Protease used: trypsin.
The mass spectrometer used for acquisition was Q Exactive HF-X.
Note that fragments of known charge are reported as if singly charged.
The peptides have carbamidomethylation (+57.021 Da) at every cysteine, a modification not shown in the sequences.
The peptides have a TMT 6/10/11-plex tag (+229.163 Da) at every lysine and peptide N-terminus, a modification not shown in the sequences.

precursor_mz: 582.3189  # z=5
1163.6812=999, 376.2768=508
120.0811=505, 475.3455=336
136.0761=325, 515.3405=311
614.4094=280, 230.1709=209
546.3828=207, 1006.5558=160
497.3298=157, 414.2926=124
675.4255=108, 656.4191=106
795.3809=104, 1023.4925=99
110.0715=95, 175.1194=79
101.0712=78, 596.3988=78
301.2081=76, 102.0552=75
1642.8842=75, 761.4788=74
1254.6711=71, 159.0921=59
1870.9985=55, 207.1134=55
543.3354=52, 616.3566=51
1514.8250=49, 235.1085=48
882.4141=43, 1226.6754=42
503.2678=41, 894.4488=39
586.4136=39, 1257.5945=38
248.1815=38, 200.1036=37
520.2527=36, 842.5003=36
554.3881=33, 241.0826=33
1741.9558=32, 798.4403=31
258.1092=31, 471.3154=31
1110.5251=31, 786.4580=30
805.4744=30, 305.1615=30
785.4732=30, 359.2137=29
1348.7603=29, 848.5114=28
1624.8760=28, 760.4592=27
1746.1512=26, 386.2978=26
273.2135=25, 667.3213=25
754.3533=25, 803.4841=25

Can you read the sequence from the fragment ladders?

The precursor sits at m/z 582.3189 with charge 5+, so the neutral mass is 2906.558 Da.

y series | from C-terminus | start H2O + H+ (19.018):
y1 376.2768: +357.2590 = K(+229.16)
y2 475.3455: +99.0687 = V
y3 546.3828: +71.0373 = A
y4 675.4255: +129.0427 = E
y5 803.4841: +128.0586 = Q
Whole peptide (MH+) minus the last y ion: 2104.08 = a gap that this step does not resolve

b series from the N-terminal end, starting value H+ (1.007):
b1 301.2081: +300.2008 = A with the terminal +229.16
b2 414.2926: +113.0845 = L/I
b3 515.3405: +101.0479 = T
b4 614.4094: +99.0689 = V
b5 761.4788: +147.0694 = F
b6 848.5114: +87.0326 = S
b? 1254.6711: +406.1597 = a gap that this step does not resolve
b? 1514.8250: +260.1539 = possibly F + L/I (order not shown)
b? 1642.8842: +128.0592 = Q
b? 1741.9558: +99.0716 = V
b? 1870.9985: +129.0427 = E

b 1870.9985 plus y 803.4841 differs from the neutral mass plus two protons by 234.09 = possibly A + Y, or F + S (order not shown)

That gives ALTVFS[406.1597][260.1539]QVE[234.09]QEAVK; these steps do not settle the rest. L stands for leucine or isoleucine, which have the same mass.

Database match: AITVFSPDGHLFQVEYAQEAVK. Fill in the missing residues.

The gap of 406.1597 is PDGH, calculated 406.160.
The gap of 260.1539 is LF, calculated 260.152.
The gap of 234.09 is YA, calculated 234.100.
The peptide's calculated mass is 2906.558 Da.

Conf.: almost certain
Interpreted peaks:
* 376.2768 = y1
* 475.3455 = y2
* 546.3828 = y3
* 675.4255 = y4
* 803.4841 = y5
* 301.2081 = b1
* 414.2926 = b2
* 515.3405 = b3
* 614.4094 = b4
* 761.4788 = b5
* 848.5114 = b6
* 1254.6711 = b10
* 1514.8250 = b12
* 1642.8842 = b13
* 1741.9558 = b14
* 1870.9985 = b15
* 785.4732 = y5-H2O
* 786.4580 = y5-NH3
* 497.3298 = b3-H2O
* 596.3988 = b4-H2O
* 1624.8760 = b13-H2O
* 273.2135 = a1
* 386.2978 = a2
* 586.4136 = a4
* 1226.6754 = a10
* 200.1036 = internal-AQ
* 207.1134 = internal-FS-CO
* 235.1085 = internal-FS
* 258.1092 = internal-QE
* 520.2527 = internal-PDGHL
* 667.3213 = internal-PDGHLF
* 101.0712 = immonium Q
* 102.0552 = immonium E
* 110.0715 = immonium H
* 120.0811 = immonium F
* 136.0761 = immonium Y
* 230.1709 = tag ion